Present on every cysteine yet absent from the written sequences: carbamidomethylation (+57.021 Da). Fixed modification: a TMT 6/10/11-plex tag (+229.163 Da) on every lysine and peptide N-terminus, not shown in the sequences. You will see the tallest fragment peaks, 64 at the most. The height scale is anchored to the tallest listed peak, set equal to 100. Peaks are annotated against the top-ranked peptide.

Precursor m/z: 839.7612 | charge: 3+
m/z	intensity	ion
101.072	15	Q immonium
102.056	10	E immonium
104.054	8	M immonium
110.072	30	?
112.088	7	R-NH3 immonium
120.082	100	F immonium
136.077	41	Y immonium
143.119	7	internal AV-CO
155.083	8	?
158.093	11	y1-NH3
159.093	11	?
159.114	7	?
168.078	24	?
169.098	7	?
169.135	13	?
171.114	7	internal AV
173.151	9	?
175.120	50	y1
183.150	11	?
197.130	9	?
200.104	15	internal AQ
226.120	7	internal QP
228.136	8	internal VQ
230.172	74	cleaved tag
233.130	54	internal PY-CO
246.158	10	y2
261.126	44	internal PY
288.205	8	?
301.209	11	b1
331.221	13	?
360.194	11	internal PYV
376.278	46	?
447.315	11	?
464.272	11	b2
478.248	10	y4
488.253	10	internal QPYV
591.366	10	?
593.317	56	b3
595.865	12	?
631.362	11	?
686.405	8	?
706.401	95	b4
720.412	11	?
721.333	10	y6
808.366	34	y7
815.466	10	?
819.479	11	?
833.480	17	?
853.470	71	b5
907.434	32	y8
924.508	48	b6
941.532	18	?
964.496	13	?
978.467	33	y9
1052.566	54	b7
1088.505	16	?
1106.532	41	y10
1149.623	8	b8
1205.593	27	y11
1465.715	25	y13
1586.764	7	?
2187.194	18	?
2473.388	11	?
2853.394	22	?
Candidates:
- AYELFAQPYVQAVSNEMTAR (99%)
PTMs: only the fixed ones; Share of listed intensity explained: 72%; Taxon: Cupriavidus necator; Observed mass: 2516.262 Da

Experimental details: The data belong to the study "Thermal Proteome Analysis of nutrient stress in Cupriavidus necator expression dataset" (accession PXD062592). Source organism: Cupriavidus necator H16. Experimental condition: strain: H16; material: cells. Digestion of the proteins employed trypsin. MS/MS acquired on Q Exactive. Multiply charged fragments may be listed at their singly charged m/z, since the data were charge-deconvoluted.